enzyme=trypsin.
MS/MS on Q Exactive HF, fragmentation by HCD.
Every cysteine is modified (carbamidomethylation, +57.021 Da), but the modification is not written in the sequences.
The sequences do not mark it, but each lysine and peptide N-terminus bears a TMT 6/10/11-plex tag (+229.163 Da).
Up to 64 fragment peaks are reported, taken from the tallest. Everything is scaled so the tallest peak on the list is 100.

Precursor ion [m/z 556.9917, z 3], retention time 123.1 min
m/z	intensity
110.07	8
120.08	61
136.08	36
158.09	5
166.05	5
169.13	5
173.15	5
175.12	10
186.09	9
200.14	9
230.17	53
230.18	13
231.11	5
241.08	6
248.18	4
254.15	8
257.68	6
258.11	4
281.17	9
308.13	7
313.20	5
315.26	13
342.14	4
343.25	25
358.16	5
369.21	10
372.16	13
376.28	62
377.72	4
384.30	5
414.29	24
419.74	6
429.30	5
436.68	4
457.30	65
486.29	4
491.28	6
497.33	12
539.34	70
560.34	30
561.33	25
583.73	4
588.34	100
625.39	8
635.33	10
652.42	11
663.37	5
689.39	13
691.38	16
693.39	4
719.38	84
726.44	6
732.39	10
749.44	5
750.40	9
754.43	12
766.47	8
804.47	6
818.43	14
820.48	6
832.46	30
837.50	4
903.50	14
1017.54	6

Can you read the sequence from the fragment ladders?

For the precursor at m/z 556.9917 in charge state 3+, the neutral mass is 1667.953 Da.

For the y series, read from the C-terminus and start from water plus a proton (19.018):
y1 376.28: +357.26 = K(+229.16)
y2 539.34: +163.06 = Y
y3 652.42: +113.08 = L/I
y4 766.47: +114.05 = N
y5 837.50: +71.03 = A
Gap from the last y ion to MH+: 831.46 = a gap, not read here

b series, N-terminal residue first, counted from a proton (1.007):
b1 343.25: +342.24 = L/I with the terminal +229.16
b2 457.30: +114.05 = N
b3 588.34: +131.04 = M
b4 719.38: +131.04 = M
b5 832.46: +113.08 = L/I
b6 903.50: +71.04 = A
b7 1017.54: +114.04 = N
How far from the last b ion to MH+ minus water? 633.41 = a gap, not read here

The match is the peptide INMMLANLYK. Its calculated mass is 1667.951 Da. The steps do not tell L from I, so the letters chosen there are not shown by the ladders.

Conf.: 99%
Peaks accounted for: 376.28 [y1 +K], 539.34 [y2 +Y], 652.42 [y3 +L], 766.47 [y4 +N], 837.50 [y5 +A], 343.25 [b1 +I], 457.30 [b2 +N], 588.34 [b3 +M], 719.38 [b4 +M], 832.46 [b5 +L], 903.50 [b6 +A], 1017.54 [b7 +N], 749.44 [y4-NH3], 820.48 [y5-NH3], 315.26 [a1], 429.30 [a2], 560.34 [a3], 691.38 [a4], 804.47 [a5], 158.09 [int. AN-CO], 186.09 [int. AN], 136.08 [imm. Y], 230.17 [intact tag]